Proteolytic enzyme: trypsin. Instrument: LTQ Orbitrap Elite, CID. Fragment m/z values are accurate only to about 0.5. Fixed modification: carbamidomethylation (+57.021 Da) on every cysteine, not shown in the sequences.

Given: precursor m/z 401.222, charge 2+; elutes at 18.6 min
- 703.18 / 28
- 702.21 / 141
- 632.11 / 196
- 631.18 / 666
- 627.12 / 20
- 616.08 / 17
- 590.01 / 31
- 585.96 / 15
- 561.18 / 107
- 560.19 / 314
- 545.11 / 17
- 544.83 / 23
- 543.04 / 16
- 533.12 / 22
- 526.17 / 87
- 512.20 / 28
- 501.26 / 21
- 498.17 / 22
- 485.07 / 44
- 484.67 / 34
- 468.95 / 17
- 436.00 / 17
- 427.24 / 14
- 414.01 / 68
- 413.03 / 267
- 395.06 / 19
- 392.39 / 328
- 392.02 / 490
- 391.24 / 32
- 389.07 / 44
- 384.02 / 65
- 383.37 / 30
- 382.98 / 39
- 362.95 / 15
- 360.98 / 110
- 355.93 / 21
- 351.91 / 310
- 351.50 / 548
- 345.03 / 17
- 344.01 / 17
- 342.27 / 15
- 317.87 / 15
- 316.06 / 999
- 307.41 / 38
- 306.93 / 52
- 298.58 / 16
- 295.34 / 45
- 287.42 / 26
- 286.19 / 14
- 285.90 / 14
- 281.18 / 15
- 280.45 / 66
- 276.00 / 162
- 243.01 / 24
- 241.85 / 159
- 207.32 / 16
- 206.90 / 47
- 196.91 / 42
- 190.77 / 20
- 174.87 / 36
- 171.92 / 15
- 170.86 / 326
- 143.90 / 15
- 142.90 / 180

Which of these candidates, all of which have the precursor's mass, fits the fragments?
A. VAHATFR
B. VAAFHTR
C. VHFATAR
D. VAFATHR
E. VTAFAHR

B, peptide VAAFHTR.

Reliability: 0.99
Annotated peaks: 142.90 is a2, 170.86 is b2, 174.87 is y1, 241.85 is b3, 276.00 is y2, 316.06 is y5^2, 351.50 is y6^2, 389.07 is b4, 392.02 is precursor-H2O^2, 413.03 is y3, 414.01 is y3+i, 498.17 is a5, 526.17 is b5, 560.19 is y4, 561.18 is y4+i, 631.18 is y5, 632.11 is y5+i, 702.21 is y6, 703.18 is y6+i